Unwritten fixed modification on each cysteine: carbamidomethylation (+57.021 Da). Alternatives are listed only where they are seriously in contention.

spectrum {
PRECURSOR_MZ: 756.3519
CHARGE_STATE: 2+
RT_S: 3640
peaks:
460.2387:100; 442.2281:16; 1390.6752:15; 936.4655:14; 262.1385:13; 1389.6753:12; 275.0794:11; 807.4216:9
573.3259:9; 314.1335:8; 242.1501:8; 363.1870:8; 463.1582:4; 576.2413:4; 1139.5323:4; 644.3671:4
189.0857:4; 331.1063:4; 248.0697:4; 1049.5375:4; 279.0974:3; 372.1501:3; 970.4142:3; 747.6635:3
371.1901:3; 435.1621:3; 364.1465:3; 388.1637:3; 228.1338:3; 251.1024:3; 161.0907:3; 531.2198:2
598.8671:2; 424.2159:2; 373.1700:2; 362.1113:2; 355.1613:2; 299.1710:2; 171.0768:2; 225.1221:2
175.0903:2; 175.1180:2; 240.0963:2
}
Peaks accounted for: 262.1385 y2; 363.1870 y3; 460.2387 y4; 573.3259 y5; 644.3671 y6; 807.4216 y7; 936.4655 y8; 1049.5375 y9; 189.0857 b2; 463.1582 b4; 576.2413 b5; 442.2281 y4-H2O; 171.0768 b2-H2O; 331.1063 b3-H2O; 161.0907 a2; 435.1621 a4; 228.1338 int NI; 248.0697 int SC; 275.0794 int CN; 314.1335 int PTD; 362.1113 int SCN; 364.1465 int EYA; 388.1637 int CNI
Peptide: TSCNIEYAIPTDK
Probability: 99%
Formula: C64H102N16O24S
Precursor error: -5.4 ppm
Explained intensity: 75%
Bonds covered: 9 of 12
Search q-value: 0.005
Termini: one end was not made by the enzyme

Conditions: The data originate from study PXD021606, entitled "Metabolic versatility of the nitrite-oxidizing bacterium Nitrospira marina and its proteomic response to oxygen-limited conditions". Organism: Nitrospira marina Nb-295. Sample details: strain: Nb-295; material: cells. Proteolysis was carried out with trypsin. The measurements were made on Q Exactive.